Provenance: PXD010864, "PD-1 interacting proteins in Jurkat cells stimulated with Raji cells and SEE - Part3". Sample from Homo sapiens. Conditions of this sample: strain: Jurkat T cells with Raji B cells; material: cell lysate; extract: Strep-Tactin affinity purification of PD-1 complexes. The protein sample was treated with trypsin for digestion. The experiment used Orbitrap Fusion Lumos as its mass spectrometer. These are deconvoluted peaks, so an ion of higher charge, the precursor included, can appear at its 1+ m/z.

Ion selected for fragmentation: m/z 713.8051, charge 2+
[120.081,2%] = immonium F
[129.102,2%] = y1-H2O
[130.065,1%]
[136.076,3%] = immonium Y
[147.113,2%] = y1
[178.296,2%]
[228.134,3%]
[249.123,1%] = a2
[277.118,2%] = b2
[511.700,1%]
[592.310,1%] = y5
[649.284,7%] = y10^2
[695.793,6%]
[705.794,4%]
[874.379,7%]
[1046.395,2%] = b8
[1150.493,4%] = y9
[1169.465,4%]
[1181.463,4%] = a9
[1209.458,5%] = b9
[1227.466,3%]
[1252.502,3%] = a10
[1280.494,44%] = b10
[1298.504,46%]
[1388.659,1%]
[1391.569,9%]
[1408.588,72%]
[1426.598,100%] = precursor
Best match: EFFEIMPNYAK and a calcium ion in place of two protons (+37.947 Da), position not fixed by the fragments
P(correct): 0.90
Protein: Propionyl-CoA carboxylase beta chain, mitochondrial (PCCB, P05166)